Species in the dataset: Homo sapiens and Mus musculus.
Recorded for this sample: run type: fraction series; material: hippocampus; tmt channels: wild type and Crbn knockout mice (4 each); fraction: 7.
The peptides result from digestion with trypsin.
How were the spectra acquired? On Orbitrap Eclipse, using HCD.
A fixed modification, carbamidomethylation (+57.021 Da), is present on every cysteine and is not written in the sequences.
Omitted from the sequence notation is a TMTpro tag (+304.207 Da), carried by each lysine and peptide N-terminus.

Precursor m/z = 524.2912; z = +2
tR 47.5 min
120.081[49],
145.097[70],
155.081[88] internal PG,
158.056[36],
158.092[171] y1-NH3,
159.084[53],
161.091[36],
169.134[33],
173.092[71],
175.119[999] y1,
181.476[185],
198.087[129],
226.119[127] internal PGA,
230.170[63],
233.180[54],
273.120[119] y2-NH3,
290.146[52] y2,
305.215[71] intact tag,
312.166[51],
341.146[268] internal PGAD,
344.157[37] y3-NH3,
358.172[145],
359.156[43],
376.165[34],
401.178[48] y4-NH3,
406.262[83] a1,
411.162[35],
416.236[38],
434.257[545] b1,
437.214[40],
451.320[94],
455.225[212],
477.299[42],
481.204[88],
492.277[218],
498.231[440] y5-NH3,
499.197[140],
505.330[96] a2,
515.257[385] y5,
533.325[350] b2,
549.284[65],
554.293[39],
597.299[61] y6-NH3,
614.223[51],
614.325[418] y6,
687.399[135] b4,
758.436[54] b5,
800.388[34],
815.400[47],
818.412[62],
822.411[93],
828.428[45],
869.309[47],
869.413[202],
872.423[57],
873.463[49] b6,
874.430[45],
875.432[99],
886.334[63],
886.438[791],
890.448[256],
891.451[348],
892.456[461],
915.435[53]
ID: EVPGADR, probability 0.98
Modified residues: only the fixed ones; Molecular formula: C38[13C]7H75N11[15N]2O15; Precursor mass error: -0.3 ppm; Share of listed intensity explained: 49%; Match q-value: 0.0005; Residues the ladder does not order: P3-G4